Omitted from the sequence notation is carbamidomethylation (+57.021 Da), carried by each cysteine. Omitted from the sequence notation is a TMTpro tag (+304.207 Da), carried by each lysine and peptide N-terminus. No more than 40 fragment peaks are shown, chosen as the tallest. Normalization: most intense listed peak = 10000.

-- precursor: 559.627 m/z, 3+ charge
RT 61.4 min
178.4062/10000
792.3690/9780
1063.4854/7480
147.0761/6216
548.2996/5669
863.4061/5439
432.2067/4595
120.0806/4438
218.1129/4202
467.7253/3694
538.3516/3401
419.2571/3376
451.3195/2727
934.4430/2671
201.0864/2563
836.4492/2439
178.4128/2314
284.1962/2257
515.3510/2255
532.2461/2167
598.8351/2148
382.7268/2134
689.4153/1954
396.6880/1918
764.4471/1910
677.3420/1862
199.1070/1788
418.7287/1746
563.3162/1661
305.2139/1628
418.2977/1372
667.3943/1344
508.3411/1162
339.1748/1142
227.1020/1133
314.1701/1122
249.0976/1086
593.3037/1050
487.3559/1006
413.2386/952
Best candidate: NEEDAAELVALAQ
Confidence: near certain
Intensity explained: 47%; Cleavages seen: 9 of 12; Taxon: Homo sapiens; Measured neutral mass: 1675.859 Da; Residues whose order the peaks leave open: L8-L11
Annotation:
| m/z | ion |
|---|---|
| 147.0761 | y1 |
| 218.1129 | y2 |
| 419.2571 | b1 |
| 548.2996 | b2 |
| 677.3420 | b3 |
| 792.3690 | b4 |
| 863.4061 | b5 |
| 934.4430 | b6 |
| 1063.4854 | b7 |
| 201.0864 | y2-NH3 |
| 314.1701 | y3-NH3 |
| 284.1962 | internal LVA |
| 413.2386 | internal AELV |
| 305.2139 | intact tag |

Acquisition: In terms of species, the sample is from Homo sapiens. Sample conditions: strain: HCT116; material: cell lysate; extract: soluble fraction after 48-58 °C heat gradient; multiplexed treatments: water control, O-acetyl-ADP-ribose, ADP-ribose, nicotinamide, NAD, AMP (1 mM each). Digestion protease: trypsin. The peptide ions were fragmented by HCD; the mass spectrometer was Orbitrap Fusion Lumos.